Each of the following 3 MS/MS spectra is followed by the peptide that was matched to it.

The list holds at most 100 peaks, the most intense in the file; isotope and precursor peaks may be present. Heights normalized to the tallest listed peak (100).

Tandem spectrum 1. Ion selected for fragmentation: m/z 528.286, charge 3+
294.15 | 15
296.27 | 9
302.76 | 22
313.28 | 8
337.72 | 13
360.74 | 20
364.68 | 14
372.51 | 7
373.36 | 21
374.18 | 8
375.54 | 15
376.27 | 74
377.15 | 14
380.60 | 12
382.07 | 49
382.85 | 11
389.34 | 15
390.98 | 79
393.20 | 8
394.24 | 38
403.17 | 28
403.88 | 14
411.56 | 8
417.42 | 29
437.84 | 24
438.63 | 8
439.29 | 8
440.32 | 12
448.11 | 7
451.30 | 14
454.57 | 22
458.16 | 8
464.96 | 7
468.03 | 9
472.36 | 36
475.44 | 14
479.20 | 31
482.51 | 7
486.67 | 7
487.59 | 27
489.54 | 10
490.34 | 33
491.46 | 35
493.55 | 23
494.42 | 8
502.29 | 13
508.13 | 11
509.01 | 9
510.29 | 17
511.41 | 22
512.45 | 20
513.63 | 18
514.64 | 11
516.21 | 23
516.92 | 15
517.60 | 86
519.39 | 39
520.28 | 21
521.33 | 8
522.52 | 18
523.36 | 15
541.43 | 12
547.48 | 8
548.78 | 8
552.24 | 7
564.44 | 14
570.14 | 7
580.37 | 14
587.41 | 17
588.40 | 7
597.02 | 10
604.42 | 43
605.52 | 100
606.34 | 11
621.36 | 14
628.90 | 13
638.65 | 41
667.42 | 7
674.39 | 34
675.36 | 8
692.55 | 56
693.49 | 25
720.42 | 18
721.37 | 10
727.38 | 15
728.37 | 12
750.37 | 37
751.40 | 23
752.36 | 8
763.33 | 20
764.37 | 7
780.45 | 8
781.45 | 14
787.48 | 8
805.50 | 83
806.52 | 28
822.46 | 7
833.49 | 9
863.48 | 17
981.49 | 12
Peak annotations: 490.34 (y4+) | 750.37 (y6+ +PY) | 863.48 (y7+ +L) | 393.20 (b1+ +[TMT6plex]-Y) | 621.36 (b3+ +NN) | 720.42 (b4+ +V) | 833.49 (b5+ +L) | 417.42 (b5++) | 547.48 (b7++ +PY) | 479.20 (a2+) | 522.52 (precursor-H2O+++) | 721.37 (b4+ isotope) | 751.40 (y6+ isotope)
Peptide call: [TMT6plex]-YNNVLPYDISR
Conf.: 90%
Alternative assignments: none in contention
PTMs: a TMT 6/10/11-plex tag on the N-terminus
Neutral mass: 1581.836 Da

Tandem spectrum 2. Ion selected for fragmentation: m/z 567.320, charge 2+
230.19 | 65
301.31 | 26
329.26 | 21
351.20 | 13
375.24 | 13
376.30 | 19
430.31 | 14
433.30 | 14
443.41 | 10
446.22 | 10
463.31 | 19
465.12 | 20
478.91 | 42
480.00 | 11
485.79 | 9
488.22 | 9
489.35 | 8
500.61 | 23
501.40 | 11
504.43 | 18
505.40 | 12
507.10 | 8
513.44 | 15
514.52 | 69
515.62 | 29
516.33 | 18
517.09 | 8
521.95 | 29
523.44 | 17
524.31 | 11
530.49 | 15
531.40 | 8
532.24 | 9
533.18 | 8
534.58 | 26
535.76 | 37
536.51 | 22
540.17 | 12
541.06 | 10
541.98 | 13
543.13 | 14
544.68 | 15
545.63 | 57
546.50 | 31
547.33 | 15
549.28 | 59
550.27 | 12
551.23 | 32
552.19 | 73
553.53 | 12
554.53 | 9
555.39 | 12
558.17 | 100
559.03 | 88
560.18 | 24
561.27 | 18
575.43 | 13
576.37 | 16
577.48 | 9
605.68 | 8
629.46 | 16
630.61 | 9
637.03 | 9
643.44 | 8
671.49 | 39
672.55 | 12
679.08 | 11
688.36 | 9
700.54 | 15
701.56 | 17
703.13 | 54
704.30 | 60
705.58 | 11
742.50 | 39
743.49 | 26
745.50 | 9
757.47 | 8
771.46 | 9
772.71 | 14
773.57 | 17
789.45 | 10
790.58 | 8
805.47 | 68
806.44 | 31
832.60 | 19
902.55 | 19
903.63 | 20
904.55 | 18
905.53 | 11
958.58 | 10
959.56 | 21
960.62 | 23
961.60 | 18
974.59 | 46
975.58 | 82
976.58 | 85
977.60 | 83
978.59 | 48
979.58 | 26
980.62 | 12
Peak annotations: 463.31 (y4+) | 576.37 (y5+ +I) | 704.30 (y6+ +Q) | 805.47 (y7+ +T) | 329.26 (b1+ +[TMT6plex]-V) | 430.31 (b2+ +T) | 671.49 (b4+ +QI) | 742.50 (b5+ +A) | 902.55 (b6+ +C[Carbamidomethyl]) | 959.56 (b7+ +G) | 446.22 (y4-NH3+) | 301.31 (a1+) | 558.17 (precursor-H2O++) | 672.55 (b4+ isotope) | 806.44 (y7+ isotope)
Peptide call: [TMT6plex]-VTQIAC[Carbamidomethyl]GR
Conf.: 99%
Alternative assignments: none in contention
PTMs: a TMT 6/10/11-plex tag on the N-terminus and carbamidomethylation on C6
Neutral mass: 1132.625 Da

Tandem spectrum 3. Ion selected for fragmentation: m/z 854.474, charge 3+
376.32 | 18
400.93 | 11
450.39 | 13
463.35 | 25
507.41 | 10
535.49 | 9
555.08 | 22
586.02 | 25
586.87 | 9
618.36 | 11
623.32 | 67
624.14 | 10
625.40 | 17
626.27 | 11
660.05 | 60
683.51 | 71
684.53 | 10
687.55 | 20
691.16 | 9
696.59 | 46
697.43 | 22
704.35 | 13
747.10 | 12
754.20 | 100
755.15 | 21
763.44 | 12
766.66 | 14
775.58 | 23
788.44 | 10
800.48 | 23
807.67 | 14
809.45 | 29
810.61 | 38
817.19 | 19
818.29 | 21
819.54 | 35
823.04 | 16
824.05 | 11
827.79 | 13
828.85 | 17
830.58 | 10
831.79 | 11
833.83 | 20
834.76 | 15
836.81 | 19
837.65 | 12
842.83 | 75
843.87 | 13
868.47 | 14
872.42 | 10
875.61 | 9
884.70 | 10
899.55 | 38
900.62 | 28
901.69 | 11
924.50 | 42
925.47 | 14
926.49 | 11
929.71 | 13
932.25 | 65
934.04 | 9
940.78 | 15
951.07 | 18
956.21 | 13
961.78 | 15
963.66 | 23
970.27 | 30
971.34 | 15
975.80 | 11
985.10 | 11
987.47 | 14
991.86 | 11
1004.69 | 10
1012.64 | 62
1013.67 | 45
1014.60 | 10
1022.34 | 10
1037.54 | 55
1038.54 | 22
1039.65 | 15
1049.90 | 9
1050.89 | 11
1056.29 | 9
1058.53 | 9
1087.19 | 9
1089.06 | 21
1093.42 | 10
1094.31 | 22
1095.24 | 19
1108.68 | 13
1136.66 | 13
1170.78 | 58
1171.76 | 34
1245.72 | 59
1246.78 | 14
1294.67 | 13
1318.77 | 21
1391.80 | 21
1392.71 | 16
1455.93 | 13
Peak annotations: 376.32 (y1+ +K[TMT6plex]) | 463.35 (y2+ +S) | 623.32 (y3+ +C[Carbamidomethyl]) | 809.45 (y4+ +W) | 924.50 (y5+ +D) | 1037.54 (y6+ +L) | 1136.66 (y7+ +V) | 1294.67 (y9+ +GT) | 1391.80 (y10+ +P) | 696.59 (y10++) | 747.10 (y11++ +T) | 775.58 (y12++ +G) | 800.48 (b5+) | 899.55 (b6+ +V) | 1012.64 (b7+ +I) | 1170.78 (b9+ +GT) | 586.02 (b9++) | 819.54 (b14++) | 970.27 (b16++ +DW) | 754.20 (b13-H2O++) | 810.61 (b14-H2O++) | 624.14 (y3+ isotope) | 925.47 (y5+ isotope) | 1013.67 (b7+ isotope) | 1038.54 (y6+ isotope) | 1171.76 (b9+ isotope) | 1392.71 (y10+ isotope)
Peptide call: [TMT6plex]-ISEQIVIGTPGTVLDWC[Carbamidomethyl]SK[TMT6plex]
Conf.: 99%
Alternative assignments: none in contention
PTMs: a TMT 6/10/11-plex tag on the N-terminus, carbamidomethylation on C17 and a TMT 6/10/11-plex tag on K19
Neutral mass: 2560.400 Da

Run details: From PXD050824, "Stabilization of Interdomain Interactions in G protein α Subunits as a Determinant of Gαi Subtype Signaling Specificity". Source species: Homo sapiens. Peptides were generated by digestion with trypsin. Precursors were fragmented using CID; instrument: Orbitrap Fusion. Fragment m/z values are accurate only to about 0.5.